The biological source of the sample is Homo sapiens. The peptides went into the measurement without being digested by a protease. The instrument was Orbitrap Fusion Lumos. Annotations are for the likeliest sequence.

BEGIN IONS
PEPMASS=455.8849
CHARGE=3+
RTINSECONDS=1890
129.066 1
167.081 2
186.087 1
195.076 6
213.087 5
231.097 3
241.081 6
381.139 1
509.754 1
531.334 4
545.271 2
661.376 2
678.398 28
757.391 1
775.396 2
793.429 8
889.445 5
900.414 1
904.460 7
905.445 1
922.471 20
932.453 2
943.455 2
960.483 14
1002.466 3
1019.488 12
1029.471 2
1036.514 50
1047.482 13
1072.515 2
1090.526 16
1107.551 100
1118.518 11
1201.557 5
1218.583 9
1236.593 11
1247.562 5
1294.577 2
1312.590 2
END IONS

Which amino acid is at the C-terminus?
Phenylalanine, symbol F.

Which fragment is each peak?
186.087 int AN | 231.097 a2 | 241.081 b2-H2O | 509.754 y8-H2O²⁺ | 545.271 y9-H2O²⁺ | 661.376 y5-NH3 | 678.398 y5 | 793.429 y6 | 904.460 y7-H2O | 905.445 y7-NH3 | 922.471 y7 | 1019.488 y8-NH3 | 1036.514 y8 | 1090.526 y9-NH3 | 1107.551 y9 | 1218.583 y10-H2O | 1236.593 y10

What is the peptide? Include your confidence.
* EEANEDLRRSF, probability 0.99

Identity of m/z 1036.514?
The ion y8 accounts for m/z 1036.514: the last 8 residues (NEDLRRSF), charge 1+.

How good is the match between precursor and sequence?
We calculate m/z 455.8846, so the error is +0.6 ppm.

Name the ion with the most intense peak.
The peak at m/z 1107.551 is assigned to y9, which represents the last 9 residues (ANEDLRRSF), charge 1+.